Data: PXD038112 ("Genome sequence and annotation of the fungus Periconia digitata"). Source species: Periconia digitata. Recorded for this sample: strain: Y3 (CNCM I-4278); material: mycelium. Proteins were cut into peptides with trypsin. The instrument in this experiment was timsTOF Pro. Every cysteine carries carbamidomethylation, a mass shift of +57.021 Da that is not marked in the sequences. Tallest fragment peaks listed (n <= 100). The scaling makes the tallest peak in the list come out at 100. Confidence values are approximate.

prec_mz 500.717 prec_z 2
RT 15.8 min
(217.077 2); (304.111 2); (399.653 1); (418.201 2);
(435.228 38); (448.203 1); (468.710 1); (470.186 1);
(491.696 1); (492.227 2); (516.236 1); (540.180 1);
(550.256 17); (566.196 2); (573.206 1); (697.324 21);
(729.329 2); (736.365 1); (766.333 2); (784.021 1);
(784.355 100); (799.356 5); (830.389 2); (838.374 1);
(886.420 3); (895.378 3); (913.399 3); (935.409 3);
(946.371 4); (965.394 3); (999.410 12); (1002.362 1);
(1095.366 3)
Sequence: SESFDPYR
Probability correct: 0.99
Mods: none
Calculated mass: 999.4298 Da
Explained intensity: 77%
Bonds covered: 5 of 7
From protein: DNA sliding clamp PCNA (PDIGIT_LOCUS5165, A0A9W4U9K1)
Location: 44-51
Taxon: Periconia digitata
Order not shown by the fragments: P6-R8
What each peak is: 435.228: y3 +PYR; 550.256: y4 +D; 697.324: y5 +F; 784.355: y6 +S; 913.399: y7 +E; 217.077: b2 +SE; 304.111: b3 +S; 418.201: y3-NH3; 895.378: y7-H2O